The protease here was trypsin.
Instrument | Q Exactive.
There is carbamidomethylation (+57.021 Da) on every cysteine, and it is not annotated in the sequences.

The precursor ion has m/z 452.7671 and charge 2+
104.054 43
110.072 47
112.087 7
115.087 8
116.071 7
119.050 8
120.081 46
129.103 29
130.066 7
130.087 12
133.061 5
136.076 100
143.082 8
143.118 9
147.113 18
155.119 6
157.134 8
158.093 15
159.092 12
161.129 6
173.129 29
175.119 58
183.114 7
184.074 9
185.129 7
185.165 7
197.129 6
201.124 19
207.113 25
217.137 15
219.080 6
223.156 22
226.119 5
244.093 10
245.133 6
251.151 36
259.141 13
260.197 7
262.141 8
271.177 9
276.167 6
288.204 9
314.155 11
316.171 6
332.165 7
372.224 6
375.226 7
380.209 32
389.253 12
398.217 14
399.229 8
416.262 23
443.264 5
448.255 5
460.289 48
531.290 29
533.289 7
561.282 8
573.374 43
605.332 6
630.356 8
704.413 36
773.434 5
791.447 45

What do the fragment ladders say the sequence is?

The precursor, m/z 452.7671 with charge state 2+, has neutral mass 903.520 Da.

Beginning at water plus a proton (19.018), read the y ions from the C-terminus:
y1 175.119: +156.101 = R
y2 276.167: +101.048 = T
y3 389.253: +113.086 = L/I
y4 460.289: +71.036 = A
y5 573.374: +113.085 = L/I
y6 704.413: +131.039 = M
y7 791.447: +87.034 = S
From the last y ion up to MH+: 113.08 = L/I

b-ion ladder, read starting at the N-terminus, from a single proton (1.007):
b2 201.124: +200.117 = possibly L/I + S, or T + V (order not shown)
b3 332.165: +131.041 = M

The matched peptide reads LSMLALTR and has a calculated mass of 903.521 Da. Note that the steps do not separate L from I.

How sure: 99%
Annotation: immonium M 104.05, immonium R-NH3 112.09, y1-NH3 158.09, a2 173.13, y1 175.12, b2-H2O 183.11, b2 201.12, y2-NH3 259.14, y2 276.17, b3-H2O 314.16, internal MLA 316.17, b3 332.17, y3-NH3 372.22, y3 389.25, y4-NH3 443.26, y4 460.29, y5 573.37, y6 704.41, y7-H2O 773.43, y7 791.45